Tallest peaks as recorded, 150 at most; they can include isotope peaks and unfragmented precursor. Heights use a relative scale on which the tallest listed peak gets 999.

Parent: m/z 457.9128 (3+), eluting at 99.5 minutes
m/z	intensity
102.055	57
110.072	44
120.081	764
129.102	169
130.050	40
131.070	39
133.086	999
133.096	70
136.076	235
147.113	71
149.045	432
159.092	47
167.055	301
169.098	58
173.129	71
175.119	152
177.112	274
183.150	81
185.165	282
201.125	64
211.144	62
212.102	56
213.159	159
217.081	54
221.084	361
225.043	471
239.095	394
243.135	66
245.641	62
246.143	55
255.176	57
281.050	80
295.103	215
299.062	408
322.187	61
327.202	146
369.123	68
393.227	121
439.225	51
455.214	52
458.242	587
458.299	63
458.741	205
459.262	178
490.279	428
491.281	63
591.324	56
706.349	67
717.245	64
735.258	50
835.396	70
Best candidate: VINPIEDTPAFR - 99%
PTMs: none
Calculated mass: 1370.7194 Da
Precursor mass error: -2.1 ppm
Intensity explained: 28%
Observed mass: 1370.717 Da
Stretches of unproven order: V1-I2, P4-I5
Peak assignments:
Imm-F 120.08
y4 490.28
a2 185.17
b2 213.16
y1 175.12
b3 327.20
y3 393.23
y7 835.40
y6 706.35
y4+i 491.28
y4^2 245.64
y2 322.19
Imm-E 102.06
y5 591.32
PIED internal 455.21

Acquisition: The protein sample was treated with trypsin for digestion. Instrument: Q Exactive HF; fragmentation: HCD.